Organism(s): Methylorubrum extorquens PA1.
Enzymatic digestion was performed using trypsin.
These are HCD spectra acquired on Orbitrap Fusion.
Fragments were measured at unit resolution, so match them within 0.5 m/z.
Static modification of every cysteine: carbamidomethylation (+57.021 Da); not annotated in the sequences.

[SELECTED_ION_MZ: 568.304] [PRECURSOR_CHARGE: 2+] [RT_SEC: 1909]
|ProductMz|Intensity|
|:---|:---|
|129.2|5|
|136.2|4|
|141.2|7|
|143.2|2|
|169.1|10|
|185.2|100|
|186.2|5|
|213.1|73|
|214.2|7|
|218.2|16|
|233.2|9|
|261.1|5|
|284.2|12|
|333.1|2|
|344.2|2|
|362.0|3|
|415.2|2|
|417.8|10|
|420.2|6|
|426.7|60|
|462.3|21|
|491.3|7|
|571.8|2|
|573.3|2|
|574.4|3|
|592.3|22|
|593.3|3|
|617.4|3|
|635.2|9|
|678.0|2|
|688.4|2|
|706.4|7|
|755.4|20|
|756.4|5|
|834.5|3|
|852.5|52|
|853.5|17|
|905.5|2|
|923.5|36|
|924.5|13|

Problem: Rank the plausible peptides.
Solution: VIAPYTASDAK
Estimated confidence: almost certain, 99%
Alternative assignments: none

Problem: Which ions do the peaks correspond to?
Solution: 218.2 is y2, 333.1 is y3, 420.2 is y4, 491.3 is y5, 592.3 is y6, 755.4 is y7, 852.5 is y8, 426.7 is y8 2+, 923.5 is y9, 462.3 is y9 2+, 213.1 is b2, 284.2 is b3, 129.2 is y1-H2O, 574.4 is y6-H2O, 834.5 is y8-H2O, 417.8 is y8-H2O 2+, 905.5 is y9-H2O, 185.2 is a2, 617.4 is a6, 688.4 is a7, 136.2 is Imm-Y, 593.3 is y6 isotope, 756.4 is y7 isotope, 853.5 is y8 isotope, 924.5 is y9 isotope